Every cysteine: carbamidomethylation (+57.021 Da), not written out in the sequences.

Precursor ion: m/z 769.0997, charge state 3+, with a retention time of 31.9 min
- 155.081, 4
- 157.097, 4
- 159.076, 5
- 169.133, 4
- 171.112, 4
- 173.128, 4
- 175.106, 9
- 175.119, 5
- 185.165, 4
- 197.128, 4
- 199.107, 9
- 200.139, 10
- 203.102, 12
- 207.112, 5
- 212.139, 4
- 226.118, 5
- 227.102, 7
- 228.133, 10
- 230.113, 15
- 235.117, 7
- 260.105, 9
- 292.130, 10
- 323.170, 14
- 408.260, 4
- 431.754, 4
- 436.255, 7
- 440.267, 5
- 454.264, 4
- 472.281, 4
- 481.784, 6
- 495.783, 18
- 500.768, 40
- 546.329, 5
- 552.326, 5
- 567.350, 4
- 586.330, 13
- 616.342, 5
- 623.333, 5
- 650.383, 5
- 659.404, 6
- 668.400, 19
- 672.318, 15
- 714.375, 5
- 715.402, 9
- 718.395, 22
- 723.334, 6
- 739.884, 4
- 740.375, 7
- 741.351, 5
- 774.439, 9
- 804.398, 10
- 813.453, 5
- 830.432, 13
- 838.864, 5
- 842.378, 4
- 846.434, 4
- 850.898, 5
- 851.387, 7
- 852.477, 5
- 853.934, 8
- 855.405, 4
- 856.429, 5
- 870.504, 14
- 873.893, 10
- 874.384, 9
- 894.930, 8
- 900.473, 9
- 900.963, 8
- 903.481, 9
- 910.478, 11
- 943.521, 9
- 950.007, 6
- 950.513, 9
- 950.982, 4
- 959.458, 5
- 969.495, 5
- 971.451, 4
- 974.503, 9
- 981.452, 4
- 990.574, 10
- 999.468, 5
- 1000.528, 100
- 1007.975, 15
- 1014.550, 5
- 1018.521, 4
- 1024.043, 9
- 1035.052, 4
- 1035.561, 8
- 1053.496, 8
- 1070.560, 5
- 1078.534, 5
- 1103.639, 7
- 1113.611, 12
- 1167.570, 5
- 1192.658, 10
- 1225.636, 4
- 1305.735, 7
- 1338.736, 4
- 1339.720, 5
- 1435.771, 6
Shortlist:
* TTPVKEITPPQIPEDLNTAIK - probable, 90%
Mods: none | Molecular formula: C103H173N25O34 | Calculated monoisotopic mass: 2304.2577 Da | Precursor mass error: +8.5 ppm | Explained intensity: 39% | Bonds covered: 9 of 20 | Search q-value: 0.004 | Measured neutral mass: 2304.277 Da
Matched peaks: {"546.329": "y5", "659.404": "y6", "774.439": "y7", "903.481": "y8", "1000.528": "y9", "500.768": "y9++", "1113.611": "y10", "1338.736": "y12", "1435.771": "y13", "718.395": "y13++", "203.102": "b2", "870.504": "b8", "1192.658": "b11", "1305.735": "b12", "852.477": "b8-H2O", "950.513": "b9-NH3", "1014.550": "b19-H2O++", "175.106": "a2", "323.170": "PPQ internal", "436.255": "PPQI internal", "454.264": "PVKE internal", "567.350": "PVKEI internal", "668.400": "PVKEIT internal"}

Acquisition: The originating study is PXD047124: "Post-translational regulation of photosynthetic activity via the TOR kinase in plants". The analysed material came from Nicotiana benthamiana. Conditions of this sample: material: leaf; treatment: vehicle (DMSO). Digest: trypsin. Instrument: Q Exactive, HCD.